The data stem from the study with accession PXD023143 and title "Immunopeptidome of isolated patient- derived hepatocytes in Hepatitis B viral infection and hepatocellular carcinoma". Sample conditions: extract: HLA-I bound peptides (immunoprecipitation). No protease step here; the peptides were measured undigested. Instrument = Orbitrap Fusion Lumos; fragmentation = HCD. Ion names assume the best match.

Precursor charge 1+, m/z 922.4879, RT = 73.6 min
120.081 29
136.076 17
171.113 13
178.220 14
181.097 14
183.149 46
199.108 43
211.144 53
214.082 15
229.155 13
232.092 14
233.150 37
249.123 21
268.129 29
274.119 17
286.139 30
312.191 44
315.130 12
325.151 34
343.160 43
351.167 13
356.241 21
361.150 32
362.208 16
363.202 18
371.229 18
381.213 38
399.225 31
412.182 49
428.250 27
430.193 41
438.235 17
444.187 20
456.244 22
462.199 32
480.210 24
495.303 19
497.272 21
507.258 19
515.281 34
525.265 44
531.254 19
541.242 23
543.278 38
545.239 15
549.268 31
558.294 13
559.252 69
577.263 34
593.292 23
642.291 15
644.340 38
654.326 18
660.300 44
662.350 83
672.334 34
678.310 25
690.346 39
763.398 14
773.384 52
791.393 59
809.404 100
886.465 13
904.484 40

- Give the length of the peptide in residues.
  9 amino acid residues.

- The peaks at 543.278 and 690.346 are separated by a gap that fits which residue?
  The gap is 147.068, which matches phenylalanine (F), residue mass 147.068.

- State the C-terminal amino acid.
  Leucine or isoleucine, L/I.

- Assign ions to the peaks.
  120.081 imm F; 183.149 a2; 211.144 b2; 214.082 internal SGS-H2O; 232.092 internal SGS; 233.150 y2; 268.129 internal PTS-H2O; 286.139 internal PTS; 312.191 b3; 343.160 internal PTSG; 362.208 y3-H2O; 371.229 a4; 381.213 b4-H2O; 399.225 b4; 428.250 a5; 430.193 internal PTSGS; 438.235 b5-H2O; 456.244 b5; 515.281 a6; 525.265 b6-H2O; 543.278 b6; 577.263 internal PTSGSF; 593.292 y6-H2O; 662.350 a7; 672.334 b7-H2O; 690.346 b7; 763.398 a8; 773.384 b8-H2O; 791.393 b8; 809.404 y8; 904.484 precursor-H2O

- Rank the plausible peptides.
  1. LPTSGSFTL, 99%

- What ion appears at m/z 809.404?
  m/z: 809.404 | Ion: y8 | Description: the last 8 residues (PTSGSFTL), charge 1+